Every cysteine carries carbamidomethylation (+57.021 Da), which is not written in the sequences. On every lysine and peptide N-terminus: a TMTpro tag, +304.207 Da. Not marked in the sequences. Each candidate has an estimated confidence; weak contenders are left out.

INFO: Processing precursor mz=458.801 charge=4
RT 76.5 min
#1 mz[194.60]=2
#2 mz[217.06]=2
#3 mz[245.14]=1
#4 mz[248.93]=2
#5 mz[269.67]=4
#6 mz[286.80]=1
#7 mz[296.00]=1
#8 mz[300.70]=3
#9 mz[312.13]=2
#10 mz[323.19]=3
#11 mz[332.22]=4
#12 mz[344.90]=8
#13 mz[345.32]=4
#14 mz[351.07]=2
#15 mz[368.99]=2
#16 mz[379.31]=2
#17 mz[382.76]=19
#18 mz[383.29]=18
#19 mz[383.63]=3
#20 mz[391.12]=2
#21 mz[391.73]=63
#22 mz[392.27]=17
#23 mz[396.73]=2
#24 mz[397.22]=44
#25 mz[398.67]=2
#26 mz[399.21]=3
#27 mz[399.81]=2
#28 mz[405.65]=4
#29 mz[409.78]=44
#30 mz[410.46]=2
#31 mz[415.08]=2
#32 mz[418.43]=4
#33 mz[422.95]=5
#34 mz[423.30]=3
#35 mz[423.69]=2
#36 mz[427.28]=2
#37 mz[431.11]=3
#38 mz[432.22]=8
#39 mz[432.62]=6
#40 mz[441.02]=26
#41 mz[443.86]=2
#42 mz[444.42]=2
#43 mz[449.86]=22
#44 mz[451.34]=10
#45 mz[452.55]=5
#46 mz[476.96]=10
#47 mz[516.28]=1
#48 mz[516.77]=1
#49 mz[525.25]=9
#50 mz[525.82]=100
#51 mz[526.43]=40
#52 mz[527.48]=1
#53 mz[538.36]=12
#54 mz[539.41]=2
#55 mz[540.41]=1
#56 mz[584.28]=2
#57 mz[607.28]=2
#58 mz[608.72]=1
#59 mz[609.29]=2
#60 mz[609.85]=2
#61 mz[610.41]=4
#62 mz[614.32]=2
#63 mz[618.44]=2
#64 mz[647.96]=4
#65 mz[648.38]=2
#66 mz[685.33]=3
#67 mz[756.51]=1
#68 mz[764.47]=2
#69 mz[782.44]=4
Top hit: LLSKPFSK (99%)
PTMs: only the fixed ones
Monoisotopic mass: 1831.1753 Da
Bonds covered: 5 of 7
Organism: Streptomyces formicae
Observed mass: 1831.175 Da
Stretches of unproven order: L2-K4
Peaks accounted for:
y1: 451.34
y2: 538.36
y3: 685.33
y4: 782.44
y4²⁺: 391.73
b1: 418.43
b4²⁺: 525.82
b6²⁺: 647.96
y4-H2O²⁺: 382.76
y2 M+1: 539.41

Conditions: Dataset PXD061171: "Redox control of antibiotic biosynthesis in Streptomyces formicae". The sample under study is from Streptomyces formicae. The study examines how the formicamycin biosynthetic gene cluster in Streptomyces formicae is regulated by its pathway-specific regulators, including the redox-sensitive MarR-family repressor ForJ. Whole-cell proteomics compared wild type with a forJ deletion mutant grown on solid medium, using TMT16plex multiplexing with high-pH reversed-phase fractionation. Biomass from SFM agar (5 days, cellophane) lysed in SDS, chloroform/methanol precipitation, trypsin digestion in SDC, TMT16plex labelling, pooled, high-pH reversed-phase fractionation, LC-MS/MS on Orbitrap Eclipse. Sample conditions: material: whole-cell biomass; medium: SFM agar; time: 5 days growth. Cleavage enzyme: trypsin. MS instrument: Orbitrap Eclipse | fragmentation: CID. Fragments were measured at unit resolution, so match them within 0.5 m/z.